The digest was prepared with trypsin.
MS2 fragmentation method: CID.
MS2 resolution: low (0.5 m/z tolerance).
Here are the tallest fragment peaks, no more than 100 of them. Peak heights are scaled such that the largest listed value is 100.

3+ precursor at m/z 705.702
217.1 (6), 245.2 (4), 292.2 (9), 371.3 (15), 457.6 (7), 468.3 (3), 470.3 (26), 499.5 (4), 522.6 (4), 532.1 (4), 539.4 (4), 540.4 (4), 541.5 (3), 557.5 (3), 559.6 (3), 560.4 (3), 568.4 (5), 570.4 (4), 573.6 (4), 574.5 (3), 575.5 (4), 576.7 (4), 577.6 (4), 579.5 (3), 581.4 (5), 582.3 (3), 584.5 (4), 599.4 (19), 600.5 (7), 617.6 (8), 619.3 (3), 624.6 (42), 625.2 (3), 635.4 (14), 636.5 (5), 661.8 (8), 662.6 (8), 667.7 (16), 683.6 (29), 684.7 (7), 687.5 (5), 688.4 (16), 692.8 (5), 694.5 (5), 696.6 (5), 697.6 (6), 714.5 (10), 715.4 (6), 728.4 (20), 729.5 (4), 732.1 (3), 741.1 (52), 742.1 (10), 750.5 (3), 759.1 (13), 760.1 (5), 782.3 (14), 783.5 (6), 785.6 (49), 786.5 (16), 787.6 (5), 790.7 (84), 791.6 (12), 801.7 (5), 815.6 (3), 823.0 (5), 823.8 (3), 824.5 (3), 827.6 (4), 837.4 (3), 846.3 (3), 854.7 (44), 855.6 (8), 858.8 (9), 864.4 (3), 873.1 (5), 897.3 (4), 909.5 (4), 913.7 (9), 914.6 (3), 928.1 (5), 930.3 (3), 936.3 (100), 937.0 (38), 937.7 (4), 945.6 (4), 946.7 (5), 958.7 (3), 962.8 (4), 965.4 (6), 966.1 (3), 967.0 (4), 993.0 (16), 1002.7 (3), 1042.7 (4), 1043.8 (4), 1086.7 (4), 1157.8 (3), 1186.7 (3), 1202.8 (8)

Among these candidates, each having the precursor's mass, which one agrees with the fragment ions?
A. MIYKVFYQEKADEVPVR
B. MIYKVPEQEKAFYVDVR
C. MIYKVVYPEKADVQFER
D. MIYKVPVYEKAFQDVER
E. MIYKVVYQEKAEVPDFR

The answer is A, MIYKVFYQEKADEVPVR.

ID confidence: 99%
Assignments: 245.2 (b2); 371.3 (y3); 470.3 (y4); 599.4 (y5); 600.5 (y5 iso1); 624.6 (y15 3+); 635.4 (b5); 636.5 (b5 iso1); 667.7 (y11 2+); 714.5 (y6); 741.1 (y12 2+); 759.1 (b12 2+); 782.3 (b6); 783.5 (b6 iso1); 785.6 (y7); 786.5 (y7 iso1); 790.7 (y13 2+); 854.7 (y14 2+); 913.7 (y8); 914.6 (y8 iso1); 936.3 (y15 2+); 945.6 (b7); 993.0 (y16 2+); 1042.7 (y9); 1202.8 (b9)